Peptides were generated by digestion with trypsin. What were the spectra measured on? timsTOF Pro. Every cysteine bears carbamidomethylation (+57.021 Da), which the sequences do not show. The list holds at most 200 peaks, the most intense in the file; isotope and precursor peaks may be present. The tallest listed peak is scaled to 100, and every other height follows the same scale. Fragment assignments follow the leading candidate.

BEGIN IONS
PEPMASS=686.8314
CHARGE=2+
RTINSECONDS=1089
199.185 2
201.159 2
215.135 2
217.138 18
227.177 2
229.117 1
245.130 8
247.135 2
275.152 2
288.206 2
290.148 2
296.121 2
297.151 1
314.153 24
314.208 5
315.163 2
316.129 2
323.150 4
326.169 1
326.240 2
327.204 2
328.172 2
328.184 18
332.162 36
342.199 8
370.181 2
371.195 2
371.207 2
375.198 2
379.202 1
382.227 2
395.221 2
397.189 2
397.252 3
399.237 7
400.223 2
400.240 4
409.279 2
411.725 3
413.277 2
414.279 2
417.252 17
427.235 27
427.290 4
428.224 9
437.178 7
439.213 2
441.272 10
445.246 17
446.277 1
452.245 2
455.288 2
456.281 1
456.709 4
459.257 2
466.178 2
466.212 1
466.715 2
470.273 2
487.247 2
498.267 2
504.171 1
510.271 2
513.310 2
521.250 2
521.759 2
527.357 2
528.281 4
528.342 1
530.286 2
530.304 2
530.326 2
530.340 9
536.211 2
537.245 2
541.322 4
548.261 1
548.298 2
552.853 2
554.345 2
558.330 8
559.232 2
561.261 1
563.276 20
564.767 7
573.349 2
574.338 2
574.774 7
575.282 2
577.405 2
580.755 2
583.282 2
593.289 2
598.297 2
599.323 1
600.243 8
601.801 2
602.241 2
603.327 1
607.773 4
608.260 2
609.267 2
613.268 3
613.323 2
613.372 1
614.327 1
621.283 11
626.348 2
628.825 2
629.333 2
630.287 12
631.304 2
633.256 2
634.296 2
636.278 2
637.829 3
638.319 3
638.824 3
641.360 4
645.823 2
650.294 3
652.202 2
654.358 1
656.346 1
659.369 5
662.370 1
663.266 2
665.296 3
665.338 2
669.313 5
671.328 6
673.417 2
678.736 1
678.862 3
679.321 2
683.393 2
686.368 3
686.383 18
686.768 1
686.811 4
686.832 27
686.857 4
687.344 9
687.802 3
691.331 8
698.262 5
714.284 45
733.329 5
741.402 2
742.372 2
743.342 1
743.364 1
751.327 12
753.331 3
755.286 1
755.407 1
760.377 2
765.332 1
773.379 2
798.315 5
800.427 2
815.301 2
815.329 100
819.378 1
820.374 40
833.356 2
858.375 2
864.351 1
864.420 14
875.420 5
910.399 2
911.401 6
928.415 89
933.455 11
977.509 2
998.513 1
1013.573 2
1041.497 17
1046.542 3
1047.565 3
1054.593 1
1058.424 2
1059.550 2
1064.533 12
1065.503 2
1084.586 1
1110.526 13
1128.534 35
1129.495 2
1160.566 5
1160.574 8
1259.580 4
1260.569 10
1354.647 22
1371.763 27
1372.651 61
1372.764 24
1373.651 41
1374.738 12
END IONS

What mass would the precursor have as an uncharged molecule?
1371.648 Da = 2 × (m/z − 1.00728).

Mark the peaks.
290.148 is y2, 437.178 is y3, 600.243 is y4, 714.284 is y5, 815.329 is y6, 928.415 is y7, 1041.497 is y8, 521.250 is y8^2+, 1128.534 is y9, 564.767 is y9^2+, 1259.580 is y10, 630.287 is y10^2+, 245.130 is b2, 332.162 is b3, 445.246 is b4, 558.330 is b5, 659.369 is b6, 864.420 is y7-64, 910.399 is y7-18, 1064.533 is y9-64, 1110.526 is y9-18, 621.283 is y10-18^2+, 314.153 is b3-18, 427.235 is b4-18, 641.360 is b6-18, 755.407 is b7-18, 1065.503 is b9-18, 217.138 is a2, 417.252 is a4, 686.832 is precursor^2+, 1372.651 is precursor, 314.208 is internal SIL, 1373.651 is precursor iso1

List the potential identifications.
IMSILTNYM(ox)DR
Assignment confidence: 99%
Looks chimeric with: VLDLLEQSTEAR, 2+, precursor 687.36. Ions: 328.184 is b3, 375.198 is y3, 563.276 is y5, 683.393 is b6, 691.331 is y6, 820.374 is y7, 933.455 is y8, 1046.542 is y9